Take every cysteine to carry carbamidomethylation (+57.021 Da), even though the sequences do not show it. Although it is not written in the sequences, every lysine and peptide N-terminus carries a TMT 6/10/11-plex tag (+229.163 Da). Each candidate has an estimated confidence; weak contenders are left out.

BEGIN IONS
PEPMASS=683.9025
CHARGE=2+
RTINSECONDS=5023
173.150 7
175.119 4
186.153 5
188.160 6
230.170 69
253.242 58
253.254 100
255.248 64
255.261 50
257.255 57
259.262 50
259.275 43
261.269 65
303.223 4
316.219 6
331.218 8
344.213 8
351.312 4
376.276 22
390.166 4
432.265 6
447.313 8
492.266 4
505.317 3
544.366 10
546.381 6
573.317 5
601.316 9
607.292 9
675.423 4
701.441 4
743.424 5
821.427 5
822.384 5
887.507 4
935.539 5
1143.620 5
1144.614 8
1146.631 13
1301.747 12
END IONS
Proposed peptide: TTPYEVAK (confidence 90%)
Modifications: only the fixed ones
Chemical formula: C57[13C]8H105N11[15N]2O18
Calculated mass: 1365.7910 Da
Precursor mass error: -0.4 ppm
Intensity explained: 18%
Residues whose order the peaks leave open: P3-Y4
Explained peaks:
- y1, 376.276
- y2, 447.313
- y3, 546.381
- y4, 675.423
- y6, 935.539
- b1, 331.218
- b2, 432.265
- b5, 821.427
- a1, 303.223
- intact tag, 230.170

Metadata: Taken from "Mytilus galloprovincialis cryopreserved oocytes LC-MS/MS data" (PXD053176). Species sampled: Mytilus galloprovincialis. Recorded for this sample: material: oocytes; multiplexed conditions: seawater control, DMSO 1.5 M, ethylene glycol 1.5 M, each cryoprotectant with flash freezing or monitored slow freezing; fraction: 3. Enzyme used for proteolysis: trypsin. Acquired on LTQ Orbitrap Elite.